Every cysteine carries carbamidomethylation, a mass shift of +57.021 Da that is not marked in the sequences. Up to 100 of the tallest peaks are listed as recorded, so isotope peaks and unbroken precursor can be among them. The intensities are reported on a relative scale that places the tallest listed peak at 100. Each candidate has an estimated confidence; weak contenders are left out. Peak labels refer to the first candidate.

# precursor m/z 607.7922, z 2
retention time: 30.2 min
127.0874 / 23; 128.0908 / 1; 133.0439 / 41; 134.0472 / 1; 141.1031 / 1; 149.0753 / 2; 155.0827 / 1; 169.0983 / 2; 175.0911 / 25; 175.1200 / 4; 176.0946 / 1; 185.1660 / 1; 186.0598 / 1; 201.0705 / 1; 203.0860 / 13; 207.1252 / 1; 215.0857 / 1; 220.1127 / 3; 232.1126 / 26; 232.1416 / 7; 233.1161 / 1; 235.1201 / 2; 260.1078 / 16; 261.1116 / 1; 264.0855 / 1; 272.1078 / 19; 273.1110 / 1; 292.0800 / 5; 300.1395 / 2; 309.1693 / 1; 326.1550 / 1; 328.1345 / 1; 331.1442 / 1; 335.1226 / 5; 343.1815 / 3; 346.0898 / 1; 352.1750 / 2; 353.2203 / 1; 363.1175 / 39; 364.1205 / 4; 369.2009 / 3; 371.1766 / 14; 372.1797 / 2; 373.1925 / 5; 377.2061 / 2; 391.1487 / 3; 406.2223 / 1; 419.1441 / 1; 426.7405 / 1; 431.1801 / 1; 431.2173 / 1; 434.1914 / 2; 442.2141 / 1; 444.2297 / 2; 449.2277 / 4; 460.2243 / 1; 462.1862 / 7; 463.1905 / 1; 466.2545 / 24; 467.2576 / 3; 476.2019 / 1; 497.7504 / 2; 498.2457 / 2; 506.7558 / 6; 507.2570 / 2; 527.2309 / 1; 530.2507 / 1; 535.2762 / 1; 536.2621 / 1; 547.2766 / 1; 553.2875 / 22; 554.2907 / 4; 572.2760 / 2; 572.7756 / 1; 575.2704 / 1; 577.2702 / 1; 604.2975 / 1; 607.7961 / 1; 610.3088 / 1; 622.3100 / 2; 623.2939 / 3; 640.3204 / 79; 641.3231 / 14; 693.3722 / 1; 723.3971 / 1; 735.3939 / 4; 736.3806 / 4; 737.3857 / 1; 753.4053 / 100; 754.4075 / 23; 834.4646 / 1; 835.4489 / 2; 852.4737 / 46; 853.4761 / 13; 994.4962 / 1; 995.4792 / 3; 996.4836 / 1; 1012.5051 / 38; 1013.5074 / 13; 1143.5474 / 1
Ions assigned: y1 at 175.1200; y2 at 232.1416; y3 at 369.2009; y4 at 466.2545; y5 at 553.2875; y6 at 640.3204; y7 at 753.4053; y7++ at 377.2061; y8 at 852.4737; y8++ at 426.7405; y9 at 1012.5051; y9++ at 506.7558; y10 at 1143.5474; y10++ at 572.2760; b2 at 203.0860; b3 at 363.1175; b4 at 462.1862; b5 at 575.2704; y3-NH3 at 352.1750; y4-NH3 at 449.2277; y5-H2O at 535.2762; y5-NH3 at 536.2621; y6-H2O at 622.3100; y6-NH3 at 623.2939; y7-H2O at 735.3939; y7-NH3 at 736.3806; y8-H2O at 834.4646; y8-NH3 at 835.4489; y9-H2O at 994.4962; y9-NH3 at 995.4792; y9-H2O++ at 497.7504; y9-NH3++ at 498.2457; a2 at 175.0911; a3 at 335.1226; a4 at 434.1914; a5 at 547.2766; precursor++ at 607.7961; internal PH-CO at 207.1252; internal CV-CO at 232.1126; internal PH at 235.1201; internal CV at 260.1078; internal MC-CO at 264.0855; internal MC at 292.0800; internal CVL at 373.1925; internal MCV at 391.1487; internal CVLS at 460.2243; C(cam) immonium at 133.0439; C(cam) immonium 13C at 134.0472; a2 13C at 176.0946; internal CV-CO 13C at 233.1161; internal CV 13C at 261.1116; b3 13C at 364.1205; b4 13C at 463.1905; y4 13C at 467.2576; y9++ 13C at 507.2570; y5 13C at 554.2907; y10++ 13C at 572.7756; y6 13C at 641.3231; y7-NH3 13C at 737.3857; y7 13C at 754.4075; y8 13C at 853.4761; y9-NH3 13C at 996.4836; y9 13C at 1013.5074
Candidate peptides:
1. AMCVLSSPHGR (firm)
Explained intensity: 87%
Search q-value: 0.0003
Specificity: one end was not made by the enzyme
Stretches of unproven order: none

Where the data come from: enzyme=trypsin. Mass spectrometer: Orbitrap Exploris 480. Fragmentation method: HCD.